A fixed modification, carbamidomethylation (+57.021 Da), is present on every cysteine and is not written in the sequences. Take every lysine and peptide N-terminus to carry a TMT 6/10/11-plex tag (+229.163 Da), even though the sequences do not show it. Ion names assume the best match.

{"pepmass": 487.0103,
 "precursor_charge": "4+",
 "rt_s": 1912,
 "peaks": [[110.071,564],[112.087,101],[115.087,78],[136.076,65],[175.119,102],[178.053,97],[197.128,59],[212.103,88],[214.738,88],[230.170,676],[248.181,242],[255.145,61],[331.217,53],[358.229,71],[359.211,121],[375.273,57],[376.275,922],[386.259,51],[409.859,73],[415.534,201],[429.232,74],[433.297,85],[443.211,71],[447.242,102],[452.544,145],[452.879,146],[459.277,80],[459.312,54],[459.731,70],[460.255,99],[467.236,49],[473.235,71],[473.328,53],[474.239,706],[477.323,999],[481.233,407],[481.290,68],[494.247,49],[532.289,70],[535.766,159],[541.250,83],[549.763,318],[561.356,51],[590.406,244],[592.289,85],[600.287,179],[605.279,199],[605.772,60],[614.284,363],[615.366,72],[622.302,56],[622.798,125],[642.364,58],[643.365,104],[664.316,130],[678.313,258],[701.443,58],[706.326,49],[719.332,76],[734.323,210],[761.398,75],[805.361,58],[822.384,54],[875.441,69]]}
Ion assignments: imm. H at 110.071 | imm. R-17 at 112.087 | whole tag at 230.170 | a1 at 331.217 | b1 at 359.211 | y1 at 376.275 | b8^3 at 409.859 | b9^3 at 452.544 | b9^3 13C at 452.879 | y2-18 at 459.312 | b2 at 474.239 | y2 at 477.323 | b6^2 at 481.233 | internal EARH at 494.247 | b7-17^2 at 541.250 | b7^2 at 549.763 | y3 at 590.406 | b3 at 605.279 | b8-17^2 at 605.772 | b8^2 at 614.284 | b9^2 at 678.313 | y4-17 at 701.443 | a4 at 706.326 | b4 at 734.323 | b5 at 805.361
Rank 1: EDMEARHEQLTK, probability 99%
Chemical formula: C76[13C]8H139N21[15N]2O27S
Matched intensity: 67%
Bond coverage: 11 of 11
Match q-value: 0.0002
Order not shown by the fragments: none

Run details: Digestion of the proteins employed trypsin.